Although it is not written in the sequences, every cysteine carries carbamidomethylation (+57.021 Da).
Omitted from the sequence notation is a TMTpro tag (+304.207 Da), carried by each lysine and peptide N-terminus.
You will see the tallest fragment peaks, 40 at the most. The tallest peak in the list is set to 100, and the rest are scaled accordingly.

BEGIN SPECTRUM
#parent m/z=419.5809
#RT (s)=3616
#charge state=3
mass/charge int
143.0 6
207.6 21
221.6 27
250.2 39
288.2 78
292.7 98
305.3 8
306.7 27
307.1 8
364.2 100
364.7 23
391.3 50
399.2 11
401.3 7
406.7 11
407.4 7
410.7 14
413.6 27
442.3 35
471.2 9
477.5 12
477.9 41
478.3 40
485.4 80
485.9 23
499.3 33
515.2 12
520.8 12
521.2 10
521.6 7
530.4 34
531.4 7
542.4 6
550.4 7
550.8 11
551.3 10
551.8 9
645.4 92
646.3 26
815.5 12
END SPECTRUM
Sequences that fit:
* HGIDLEIR (0.99)
Molecular formula: C49[13C]7H94N14[15N]2O16
Calculated monoisotopic mass: 1255.7209 Da
Matched intensity: 59%
Backbone bonds with an ion: 5 of 7
Protein match: Hydroxymethylpyrimidine ABC transporter, substrate-binding component (KY5_7175, A0A291QL63)
Precursor neutral mass: 1255.721 Da
Marked peaks: 221.6 -> b1 2+, 250.2 -> b2 2+, 288.2 -> y2, 306.7 -> b3 2+, 364.2 -> b4 2+, 399.2 -> y3-H2O or y7-H2O 2+, 413.6 -> precursor-H2O 3+, 442.3 -> b1, 471.2 -> a2, 485.4 -> b6 2+, 499.3 -> b2, 530.4 -> y4, 531.4 -> y4 isotope, 645.4 -> y5, 646.3 -> y5 isotope, 815.5 -> y7

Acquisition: Sample organism: Streptomyces formicae. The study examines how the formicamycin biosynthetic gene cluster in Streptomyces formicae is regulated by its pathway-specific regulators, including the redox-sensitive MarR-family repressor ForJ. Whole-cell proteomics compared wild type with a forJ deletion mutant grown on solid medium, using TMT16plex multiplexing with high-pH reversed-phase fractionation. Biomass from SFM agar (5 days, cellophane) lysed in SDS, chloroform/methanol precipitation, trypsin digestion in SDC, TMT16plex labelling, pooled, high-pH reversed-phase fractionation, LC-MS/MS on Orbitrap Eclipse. Experimental condition: material: whole-cell biomass; medium: SFM agar; time: 5 days growth. Proteolysis was carried out with trypsin. Acquired on Orbitrap Eclipse with CID. Fragment tolerance: 0.5 m/z.